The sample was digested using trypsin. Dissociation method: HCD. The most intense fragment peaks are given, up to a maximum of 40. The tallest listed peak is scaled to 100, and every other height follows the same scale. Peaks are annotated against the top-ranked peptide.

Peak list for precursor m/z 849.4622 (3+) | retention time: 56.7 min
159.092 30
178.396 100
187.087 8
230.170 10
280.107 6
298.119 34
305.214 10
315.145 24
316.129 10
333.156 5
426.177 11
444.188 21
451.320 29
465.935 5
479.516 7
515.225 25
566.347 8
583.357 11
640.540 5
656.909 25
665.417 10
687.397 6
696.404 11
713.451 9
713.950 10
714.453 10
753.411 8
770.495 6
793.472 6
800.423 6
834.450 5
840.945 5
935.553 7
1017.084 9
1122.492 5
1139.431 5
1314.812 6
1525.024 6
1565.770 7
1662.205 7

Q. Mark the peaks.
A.
159.092 → imm W
298.119 → b2-H2O
305.214 → cleaved tag
315.145 → int WQ
316.129 → b2
426.177 → b3-H2O
444.188 → b3
451.320 → y1
515.225 → b4
566.347 → y2
656.909 → y7(2+)
665.417 → y3
713.451 → y8(2+)
713.950 → y8(2+) isotope
714.453 → y8(2+) 2nd isotope

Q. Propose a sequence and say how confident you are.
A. (ac)-SWQAYTDNLIGTGK(tmtpro)VDK(tmtpro) (very high)

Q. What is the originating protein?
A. Profilin (PFY1, P07274), residues 2 to 18.

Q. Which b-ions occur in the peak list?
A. b2, b3 and b4.

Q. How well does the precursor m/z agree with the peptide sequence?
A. Calculated m/z 849.4631 implies an error of -1.0 ppm.

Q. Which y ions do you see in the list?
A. y1, y2, y3, y7 and y8.